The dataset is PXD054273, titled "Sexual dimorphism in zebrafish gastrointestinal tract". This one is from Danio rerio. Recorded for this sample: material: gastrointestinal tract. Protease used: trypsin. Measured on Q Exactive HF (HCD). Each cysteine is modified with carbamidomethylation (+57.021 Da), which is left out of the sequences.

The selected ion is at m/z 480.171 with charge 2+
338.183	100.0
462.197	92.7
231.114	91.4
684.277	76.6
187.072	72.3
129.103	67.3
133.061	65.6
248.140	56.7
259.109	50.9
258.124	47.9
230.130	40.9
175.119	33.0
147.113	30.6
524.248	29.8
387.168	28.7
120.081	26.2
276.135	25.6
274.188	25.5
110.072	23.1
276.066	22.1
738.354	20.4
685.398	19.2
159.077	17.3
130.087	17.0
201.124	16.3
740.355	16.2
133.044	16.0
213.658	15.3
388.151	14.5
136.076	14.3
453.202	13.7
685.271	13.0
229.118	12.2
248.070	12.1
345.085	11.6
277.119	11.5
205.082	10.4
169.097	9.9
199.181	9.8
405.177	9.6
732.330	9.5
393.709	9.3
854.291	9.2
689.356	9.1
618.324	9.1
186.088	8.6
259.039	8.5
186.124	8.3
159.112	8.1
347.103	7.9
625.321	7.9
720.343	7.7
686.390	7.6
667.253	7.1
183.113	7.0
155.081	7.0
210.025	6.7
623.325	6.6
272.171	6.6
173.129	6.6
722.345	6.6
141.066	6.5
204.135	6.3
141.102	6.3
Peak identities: {"175.119": "y1", "338.183": "y2", "524.248": "y4", "684.277": "y5", "276.066": "b2", "667.253": "y5-NH3", "248.070": "a2", "347.103": "internal CAD", "133.044": "imm(C(cam))", "136.076": "imm(Y)"}
Leading candidate: DCCADYR, 99%
Mods: only the fixed ones
Calculated mass: 958.3273 Da
Bond coverage: 4 of 6
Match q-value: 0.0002
Taxon: Danio rerio
Neutral mass: 958.327 Da
Order not fixed by the main ion series: D1-C2, A4-D5